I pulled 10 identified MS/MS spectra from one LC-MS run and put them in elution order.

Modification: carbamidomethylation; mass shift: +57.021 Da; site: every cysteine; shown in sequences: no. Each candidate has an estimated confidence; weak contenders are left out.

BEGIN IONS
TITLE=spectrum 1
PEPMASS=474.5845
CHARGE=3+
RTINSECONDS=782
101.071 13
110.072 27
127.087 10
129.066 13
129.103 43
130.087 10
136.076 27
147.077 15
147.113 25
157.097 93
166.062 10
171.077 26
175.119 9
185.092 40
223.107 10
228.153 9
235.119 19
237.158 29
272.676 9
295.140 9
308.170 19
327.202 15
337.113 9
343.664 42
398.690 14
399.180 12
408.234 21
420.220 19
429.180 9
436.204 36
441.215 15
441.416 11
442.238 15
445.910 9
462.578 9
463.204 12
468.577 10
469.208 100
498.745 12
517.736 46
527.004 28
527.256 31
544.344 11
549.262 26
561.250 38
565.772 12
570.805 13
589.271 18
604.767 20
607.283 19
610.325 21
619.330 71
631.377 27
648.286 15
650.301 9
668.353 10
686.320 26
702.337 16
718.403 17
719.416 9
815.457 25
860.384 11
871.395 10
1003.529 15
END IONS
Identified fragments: 157.097 a2 | 619.330 y12++ | 129.103 y1-H2O | 343.664 b7-H2O++ | 185.092 b2 | 237.158 y4++ | 631.377 y6 | 110.072 imm. H | 686.320 b7-H2O | 147.113 y1 | 815.457 y8 | 408.234 y8++ | 610.325 y12-H2O++ | 607.283 b6 | 235.119 int(PH) | 589.271 b6-H2O | 718.403 y7 | 327.202 int(PTK) | 570.805 y11++ | 860.384 b9-H2O | 544.344 y5 | 468.577 p-H2O+++ | 130.087 y1-NH3 | 272.676 y5++ | 295.140 b6-H2O++ | 228.153 y4-H2O++
ID: SPPHSTPSSAPTKK
Assignment confidence: 99%
Chemical formula: C61H100N18O21; Stretches of unproven order: S1-P2, H4-T6, P11-K13

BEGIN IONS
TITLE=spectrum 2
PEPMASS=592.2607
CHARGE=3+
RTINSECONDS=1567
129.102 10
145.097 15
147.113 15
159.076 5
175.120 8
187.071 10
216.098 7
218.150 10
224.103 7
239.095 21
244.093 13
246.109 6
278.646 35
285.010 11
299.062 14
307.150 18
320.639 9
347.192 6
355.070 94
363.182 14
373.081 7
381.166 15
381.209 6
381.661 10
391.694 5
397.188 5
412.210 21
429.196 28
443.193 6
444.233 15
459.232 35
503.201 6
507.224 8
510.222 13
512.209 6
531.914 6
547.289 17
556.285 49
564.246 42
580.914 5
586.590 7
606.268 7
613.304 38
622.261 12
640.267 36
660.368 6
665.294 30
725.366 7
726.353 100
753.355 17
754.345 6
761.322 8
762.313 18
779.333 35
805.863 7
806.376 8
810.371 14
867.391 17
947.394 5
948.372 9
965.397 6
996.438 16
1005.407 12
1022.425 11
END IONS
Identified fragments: 564.246 y5 | 640.267 b6 | 779.333 y7 | 665.294 y6 | 762.313 y7-NH3 | 753.355 b7 | 867.391 b9 | 996.438 b10 | 147.113 y1 | 381.166 y7-H2O++ | 810.371 b8 | 244.093 int(GGE) | 622.261 b6-H2O | 1005.407 y10-NH3 | 1022.425 y10 | 218.150 y2 | 129.102 y1-H2O | 381.661 y7-NH3++ | 948.372 y9-NH3 | 320.639 b6++ | 507.224 y4 | 761.322 y7-H2O | 586.590 p-NH3+++ | 606.268 b12++ | 512.209 b5 | 965.397 y9 | 503.201 y10-NH3++ | 347.192 y3 | 246.109 a3 | 947.394 y9-H2O
ID: DGTHTQLGGENTGCEAK
Assignment confidence: 99%
Chemical formula: C69H111N23O30S; Stretches of unproven order: D1-T5

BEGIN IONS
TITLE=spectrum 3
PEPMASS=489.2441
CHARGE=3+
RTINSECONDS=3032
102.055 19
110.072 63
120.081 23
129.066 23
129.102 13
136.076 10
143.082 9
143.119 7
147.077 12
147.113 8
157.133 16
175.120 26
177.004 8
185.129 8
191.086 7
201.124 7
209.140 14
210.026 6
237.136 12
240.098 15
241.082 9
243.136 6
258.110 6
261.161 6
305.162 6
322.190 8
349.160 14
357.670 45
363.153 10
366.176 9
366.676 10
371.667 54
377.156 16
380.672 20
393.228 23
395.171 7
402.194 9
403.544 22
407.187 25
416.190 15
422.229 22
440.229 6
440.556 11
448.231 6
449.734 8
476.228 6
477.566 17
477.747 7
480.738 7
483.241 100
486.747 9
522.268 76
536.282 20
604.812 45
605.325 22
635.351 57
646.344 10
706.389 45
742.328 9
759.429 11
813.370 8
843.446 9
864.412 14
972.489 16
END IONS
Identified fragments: 483.241 p-H2O+++ | 522.268 y4 | 110.072 imm. H | 635.351 y5 | 371.667 b6-H2O++ | 706.389 y6 | 604.812 y10++ | 175.120 y1 | 407.187 b7-H2O++ | 393.228 y3 | 120.081 imm. F | 403.544 y10+++ | 422.229 y7++ | 380.672 b6++ | 536.282 y9++ | 102.055 a1 | 377.156 b3-H2O | 972.489 y8 | 157.133 int(AI-CO) | 416.190 b7++ | 240.098 b2-H2O | 209.140 int(HV-CO) | 237.136 int(HV) | 366.176 int(HVE) | 241.082 b2-NH3 | 742.328 b6-H2O | 843.446 y7 | 486.747 y8++ | 813.370 b7-H2O | 185.129 int(AI) | 322.190 y2 | 395.171 b3 | 477.747 y8-H2O++ | 305.162 y2-NH3 | 476.228 b4-H2O | 258.110 b2 | 243.136 int(IE)
ID: EQHVEHAIEAFR
Assignment confidence: 99%
Chemical formula: C64H96N20O20; Stretches of unproven order: E1-Q2

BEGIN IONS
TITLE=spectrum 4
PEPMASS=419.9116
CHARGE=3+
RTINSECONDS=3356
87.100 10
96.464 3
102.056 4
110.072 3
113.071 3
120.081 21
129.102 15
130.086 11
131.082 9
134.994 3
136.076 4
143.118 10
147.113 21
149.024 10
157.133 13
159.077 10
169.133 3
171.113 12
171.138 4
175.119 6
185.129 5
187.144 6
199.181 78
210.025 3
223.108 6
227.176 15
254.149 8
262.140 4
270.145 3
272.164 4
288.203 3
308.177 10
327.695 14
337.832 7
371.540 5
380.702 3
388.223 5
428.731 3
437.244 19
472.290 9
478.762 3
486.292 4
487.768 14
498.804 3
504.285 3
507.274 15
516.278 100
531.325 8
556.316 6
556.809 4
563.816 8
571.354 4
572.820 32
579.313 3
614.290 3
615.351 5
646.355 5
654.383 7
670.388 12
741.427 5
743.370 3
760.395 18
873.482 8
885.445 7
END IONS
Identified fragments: 516.278 y9++ | 199.181 a2 | 572.820 y10++ | 147.113 y1 | 437.244 y7++ | 760.395 y6 | 507.274 y9-H2O++ | 227.176 b2 | 129.102 y1-H2O | 487.768 y8++ | 171.113 int(LG) | 130.086 y1-NH3 | 143.118 int(LG-CO) | 159.077 int(GT) | 131.082 int(GT-CO) | 563.816 y10-H2O++ | 873.482 y7 | 531.325 y4 | 646.355 y5 | 262.140 y2 | 743.370 y6-NH3 | 478.762 y8-H2O++ | 380.702 y6++ | 428.731 y7-NH3++
ID: LLGTLNDRLDK
Assignment confidence: 99%
Chemical formula: C54H96N16O18; Stretches of unproven order: R8-L9

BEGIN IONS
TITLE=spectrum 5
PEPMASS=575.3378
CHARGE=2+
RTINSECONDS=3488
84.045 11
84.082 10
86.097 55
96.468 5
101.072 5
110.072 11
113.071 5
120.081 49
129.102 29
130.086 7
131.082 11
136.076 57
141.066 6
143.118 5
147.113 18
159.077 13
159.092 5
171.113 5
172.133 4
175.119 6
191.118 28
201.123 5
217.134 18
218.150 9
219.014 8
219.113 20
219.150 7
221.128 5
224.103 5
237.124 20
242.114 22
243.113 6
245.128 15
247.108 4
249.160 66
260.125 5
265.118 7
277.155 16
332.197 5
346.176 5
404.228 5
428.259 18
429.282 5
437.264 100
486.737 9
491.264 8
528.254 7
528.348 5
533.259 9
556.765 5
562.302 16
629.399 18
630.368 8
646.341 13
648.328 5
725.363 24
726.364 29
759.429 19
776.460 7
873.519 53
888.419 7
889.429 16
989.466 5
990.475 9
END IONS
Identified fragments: 437.264 y8++ | 249.160 a2 | 136.076 imm. Y | 86.097 imm. L/I | 873.519 y8 | 120.081 imm. F | 129.102 y1-H2O | 629.399 y6 | 147.113 y1 | 428.259 y8-H2O++ | 217.134 int(PF-CO) | 277.155 b2 | 245.128 int(PF) | 84.082 imm. K-NH3 | 776.460 y7 | 130.086 y1-NH3 | 201.123 int(TV) | 346.176 int(PFT) | 528.348 y5 | 429.282 y4
ID: YIPFTVGKPK
Assignment confidence: 99%
Chemical formula: C57H88N12O13; Stretches of unproven order: Y1-I2, G7-P9

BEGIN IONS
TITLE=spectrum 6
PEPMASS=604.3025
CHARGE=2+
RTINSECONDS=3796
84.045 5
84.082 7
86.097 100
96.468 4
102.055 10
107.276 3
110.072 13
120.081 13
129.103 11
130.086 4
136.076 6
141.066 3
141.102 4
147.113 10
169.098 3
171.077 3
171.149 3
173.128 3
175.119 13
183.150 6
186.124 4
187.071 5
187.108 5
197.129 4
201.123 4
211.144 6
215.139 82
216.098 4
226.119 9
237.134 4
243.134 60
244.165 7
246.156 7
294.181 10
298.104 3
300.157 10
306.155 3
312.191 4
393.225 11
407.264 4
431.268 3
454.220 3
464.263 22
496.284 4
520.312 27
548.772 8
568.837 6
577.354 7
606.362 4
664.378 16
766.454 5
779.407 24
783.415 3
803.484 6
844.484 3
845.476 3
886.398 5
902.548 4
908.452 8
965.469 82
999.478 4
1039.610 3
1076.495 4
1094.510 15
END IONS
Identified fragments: 86.097 imm. L/I | 965.469 y9 | 215.139 a2 | 243.134 b2 | 779.407 y7 | 464.263 y4 | 664.378 y6 | 1094.510 y10 | 120.081 imm. F | 175.119 y1 | 393.225 y3 | 102.055 imm. E | 300.157 b3 | 908.452 y8 | 246.156 y2 | 187.071 int(EG) | 84.045 imm. E-H2O | 201.123 int(SI) | 1076.495 y10-H2O | 173.128 int(SI-CO)
ID: LEGEDSIAFAR
Assignment confidence: 99%
Chemical formula: C52H82N14O19; Stretches of unproven order: S6-I7

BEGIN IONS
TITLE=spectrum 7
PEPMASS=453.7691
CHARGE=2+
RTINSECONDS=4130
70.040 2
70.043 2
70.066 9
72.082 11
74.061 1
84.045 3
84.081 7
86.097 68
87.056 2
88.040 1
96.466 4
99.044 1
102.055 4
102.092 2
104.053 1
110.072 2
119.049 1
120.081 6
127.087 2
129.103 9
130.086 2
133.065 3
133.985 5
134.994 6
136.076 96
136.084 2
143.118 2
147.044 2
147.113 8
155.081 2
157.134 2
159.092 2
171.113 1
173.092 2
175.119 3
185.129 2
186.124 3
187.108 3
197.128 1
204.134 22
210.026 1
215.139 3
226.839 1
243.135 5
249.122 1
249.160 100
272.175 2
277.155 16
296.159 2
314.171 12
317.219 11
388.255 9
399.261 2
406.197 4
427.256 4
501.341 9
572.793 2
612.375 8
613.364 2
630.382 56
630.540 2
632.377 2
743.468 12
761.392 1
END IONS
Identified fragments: 249.160 a2 | 136.076 imm. Y | 86.097 imm. L/I | 630.382 y6 | 204.134 y2 | 277.155 b2 | 743.468 y7 | 314.171 int(ELA) | 317.219 y3 | 388.255 y4 | 501.341 y5 | 129.103 y1-H2O | 612.375 y6-H2O | 147.113 y1 | 84.081 imm. K-NH3 | 243.135 int(IE) | 427.256 int(IELA) | 102.055 imm. E | 406.197 b3 | 186.124 y2-H2O | 187.108 y2-NH3 | 84.045 imm. E-H2O | 215.139 int(IE-CO) | 185.129 int(LA) | 143.118 int(IG-CO) | 157.134 int(LA-CO) | 130.086 y1-NH3 | 296.159 int(ELA-H2O) | 171.113 int(IG)
ID: YIELAIGK
Assignment confidence: 99%
Chemical formula: C43H71N9O12; Stretches of unproven order: none

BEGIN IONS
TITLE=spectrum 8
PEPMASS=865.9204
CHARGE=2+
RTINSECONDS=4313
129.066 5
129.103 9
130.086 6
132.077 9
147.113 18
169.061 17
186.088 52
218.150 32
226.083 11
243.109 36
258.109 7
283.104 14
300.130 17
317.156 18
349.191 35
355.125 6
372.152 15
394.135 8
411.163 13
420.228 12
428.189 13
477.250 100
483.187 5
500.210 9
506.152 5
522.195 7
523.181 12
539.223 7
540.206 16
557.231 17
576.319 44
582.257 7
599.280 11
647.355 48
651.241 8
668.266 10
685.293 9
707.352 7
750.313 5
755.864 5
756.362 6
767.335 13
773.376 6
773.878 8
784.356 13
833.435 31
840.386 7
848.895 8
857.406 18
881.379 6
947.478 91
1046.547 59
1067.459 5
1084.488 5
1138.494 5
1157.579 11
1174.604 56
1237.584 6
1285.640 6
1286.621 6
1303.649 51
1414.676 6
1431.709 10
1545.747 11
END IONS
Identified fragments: 477.250 y5 | 947.478 y9 | 1046.547 y10 | 1174.604 y11 | 186.088 b2 | 1303.649 y12 | 647.355 y7 | 576.319 y6 | 243.109 int(QN) | 349.191 y3 | 218.150 y2 | 833.435 y8 | 857.406 p-NH3++ | 147.113 y1 | 169.061 b2-NH3 | 300.130 b3 | 557.231 b5 | 540.206 b5-NH3 | 372.152 int(NQE) | 283.104 b3-NH3 | 784.356 b7 | 767.335 b7-NH3 | 428.189 b4 | 411.163 b4-NH3 | 420.228 y4 | 1545.747 y14 | 1157.579 y11-NH3 | 1431.709 y13 | 668.266 b6-NH3 | 500.210 int(QNQE) | 685.293 b6 | 129.103 y1-H2O | 773.878 y14++ 13C | 707.352 y13-H2O++ | 539.223 b5-H2O | 258.109 int(QE) | 1285.640 y12-H2O | 773.376 y14++ | 756.362 a7 | 1286.621 y12-NH3 | 1414.676 y13-NH3 | 130.086 y1-NH3 | 881.379 b8-NH3 | 129.066 int(GA) | 1084.488 b9 | 1138.494 b10-NH3 | 1067.459 b9-NH3
ID: GQNQEQVNWAVGAMAK
Assignment confidence: 99%
Chemical formula: C73H115N23O24S; Stretches of unproven order: G1-Q2

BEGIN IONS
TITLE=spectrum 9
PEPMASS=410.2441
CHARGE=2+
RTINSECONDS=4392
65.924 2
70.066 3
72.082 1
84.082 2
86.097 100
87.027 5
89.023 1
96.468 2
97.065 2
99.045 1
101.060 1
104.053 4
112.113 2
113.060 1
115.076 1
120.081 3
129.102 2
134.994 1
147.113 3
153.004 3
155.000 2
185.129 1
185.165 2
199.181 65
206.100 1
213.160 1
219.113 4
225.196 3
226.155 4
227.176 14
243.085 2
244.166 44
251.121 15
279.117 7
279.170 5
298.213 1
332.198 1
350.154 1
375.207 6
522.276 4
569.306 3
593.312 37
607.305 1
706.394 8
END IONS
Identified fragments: 86.097 imm. L/I | 199.181 a2 | 244.166 y2 | 593.312 y5 | 251.121 int(FM-CO) | 227.176 b2 | 706.394 y6 | 279.117 int(FM) | 375.207 y3 | 219.113 int(AF) | 104.053 imm. M | 226.155 y2-H2O | 522.276 y4 | 147.113 y1 | 120.081 imm. F | 70.066 imm. P | 129.102 y1-H2O | 84.082 imm. K-NH3 | 332.198 int(IAF) | 298.213 b3 | 185.129 int(IA) | 350.154 int(AFM)
ID: LIAFMPK
Assignment confidence: 99%
Chemical formula: C40H66N8O8S; Stretches of unproven order: none

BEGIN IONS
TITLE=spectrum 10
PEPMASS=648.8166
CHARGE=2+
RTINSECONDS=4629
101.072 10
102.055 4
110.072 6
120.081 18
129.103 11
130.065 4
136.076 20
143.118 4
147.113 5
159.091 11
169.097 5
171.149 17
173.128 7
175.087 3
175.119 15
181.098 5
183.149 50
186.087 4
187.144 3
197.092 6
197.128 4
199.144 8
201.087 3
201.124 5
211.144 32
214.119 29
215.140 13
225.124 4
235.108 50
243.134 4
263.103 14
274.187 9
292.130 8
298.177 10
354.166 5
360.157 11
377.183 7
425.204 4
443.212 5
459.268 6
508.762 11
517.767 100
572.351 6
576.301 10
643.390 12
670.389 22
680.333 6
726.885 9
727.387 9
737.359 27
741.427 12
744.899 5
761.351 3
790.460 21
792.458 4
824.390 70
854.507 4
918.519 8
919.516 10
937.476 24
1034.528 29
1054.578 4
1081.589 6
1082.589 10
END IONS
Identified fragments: 517.767 y9++ | 824.390 y7 | 235.108 a2 | 183.149 int(PL-CO) | 211.144 int(PL) | 1034.528 y9 | 737.359 y6 | 937.476 y8 | 136.076 imm. Y | 120.081 imm. F | 175.119 y1 | 263.103 b2 | 360.157 b3 | 508.762 y9-H2O++ | 298.177 int(PLS) | 274.187 y2 | 173.128 int(LS-CO) | 680.333 y5 | 201.124 int(LS) | 102.055 imm. E
ID: DFPLSGYNEVR
Assignment confidence: 99%
Chemical formula: C58H85N15O19; Stretches of unproven order: D1-F2, Y7-E9
Probable second peptide in the scan: EIEALAPGVEIR (2+, m/z 648.86): 243.134 b2 | 443.212 b4 | 670.389 y6 | 741.427 y7 | 854.507 y8

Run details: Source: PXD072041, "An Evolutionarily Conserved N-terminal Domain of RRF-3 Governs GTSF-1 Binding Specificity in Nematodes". Species in the dataset: Caenorhabditis briggsae and Pristionchus pacificus. Proteins were proteolysed with trypsin. Instrument and fragmentation method: Q Exactive Plus, HCD.